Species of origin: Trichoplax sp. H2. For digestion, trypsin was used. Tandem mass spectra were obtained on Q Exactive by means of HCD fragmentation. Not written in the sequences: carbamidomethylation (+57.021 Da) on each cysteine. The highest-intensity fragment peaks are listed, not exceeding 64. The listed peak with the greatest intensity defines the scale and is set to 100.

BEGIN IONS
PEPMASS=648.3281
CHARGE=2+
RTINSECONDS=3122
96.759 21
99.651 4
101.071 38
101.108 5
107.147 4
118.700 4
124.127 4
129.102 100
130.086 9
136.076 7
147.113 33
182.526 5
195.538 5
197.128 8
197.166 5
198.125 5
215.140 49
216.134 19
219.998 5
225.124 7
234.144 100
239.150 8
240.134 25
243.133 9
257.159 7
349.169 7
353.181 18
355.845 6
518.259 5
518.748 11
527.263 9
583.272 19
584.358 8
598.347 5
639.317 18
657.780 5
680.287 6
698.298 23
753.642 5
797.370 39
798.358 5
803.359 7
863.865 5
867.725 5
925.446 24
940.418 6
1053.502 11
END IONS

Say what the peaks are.
m/z 129.10: y1-H2O
m/z 234.14: y2
m/z 215.14: a2
m/z 797.37: y7
m/z 101.07: Q immonium
m/z 147.11: y1
m/z 925.45: y8
m/z 698.30: y6
m/z 583.27: y5
m/z 216.13: y2-H2O
m/z 639.32: parent-H2O++
m/z 353.18: b3-H2O
m/z 518.75: y9-NH3++
m/z 1053.50: y9
m/z 527.26: y9++
m/z 130.09: y1-NH3
m/z 243.13: b2
m/z 257.16: internal QK
m/z 136.08: Y immonium
m/z 225.12: b2-H2O
m/z 349.17: y3
m/z 680.29: y6-H2O
m/z 518.26: y9-H2O++
m/z 598.35: b5
m/z 101.11: K immonium

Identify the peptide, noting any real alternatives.
EIQKVDYADSK
Estimated confidence: 0.99